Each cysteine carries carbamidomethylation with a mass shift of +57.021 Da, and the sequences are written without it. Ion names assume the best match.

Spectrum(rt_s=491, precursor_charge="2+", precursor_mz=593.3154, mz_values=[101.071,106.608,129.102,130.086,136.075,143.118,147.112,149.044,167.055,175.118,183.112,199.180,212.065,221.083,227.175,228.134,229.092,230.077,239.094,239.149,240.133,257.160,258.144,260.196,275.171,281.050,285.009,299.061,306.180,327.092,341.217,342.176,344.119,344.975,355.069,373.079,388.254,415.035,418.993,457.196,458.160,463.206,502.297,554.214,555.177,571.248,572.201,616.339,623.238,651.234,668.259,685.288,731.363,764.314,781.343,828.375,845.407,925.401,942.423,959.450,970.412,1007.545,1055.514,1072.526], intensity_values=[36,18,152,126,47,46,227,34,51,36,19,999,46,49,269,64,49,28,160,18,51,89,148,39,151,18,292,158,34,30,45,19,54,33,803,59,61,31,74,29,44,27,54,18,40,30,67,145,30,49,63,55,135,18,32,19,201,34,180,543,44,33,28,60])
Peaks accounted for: 147.11 -> y1, 275.17 -> y2, 388.25 -> y3, 502.30 -> y4, 616.34 -> y5, 731.36 -> y6, 845.41 -> y7, 959.45 -> y8, 1072.53 -> y9, 227.18 -> b2, 341.22 -> b3, 129.10 -> y1-H2O, 130.09 -> y1-NH3, 257.16 -> y2-H2O, 258.14 -> y2-NH3, 828.38 -> y7-NH3, 942.42 -> y8-NH3, 1055.51 -> y9-NH3, 781.34 -> b7-NH3, 199.18 -> a2, 228.13 -> internal LN, 229.09 -> internal NN, 230.08 -> internal ND, 342.18 -> internal LNN, 344.12 -> internal NND, 458.16 -> internal NNDN, 101.07 -> imm Q
Peptide candidates:
1. LLNNDNNIQK 99%
Mods: none | Calculated monoisotopic mass: 1184.6149 Da | Precursor mass error: +1.1 ppm | Intensity explained: 60% | Cleavages seen: 9 of 9 | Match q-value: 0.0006 | From protein: Acyl-CoA dehydrogenase family member 11 (DDB_G0270352, Q55BV1) | Precursor neutral mass: 1184.616 Da | Order taken from the database: none

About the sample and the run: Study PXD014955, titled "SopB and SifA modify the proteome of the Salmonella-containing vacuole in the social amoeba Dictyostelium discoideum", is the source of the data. Organisms in this study: Dictyostelium discoideum and Salmonella enterica subsp. enterica serovar Typhimurium str. 14028S. Experimental condition: fraction: gel slice 4. Digestion protease: trypsin. Tandem mass spectra were obtained on Q Exactive by means of HCD fragmentation.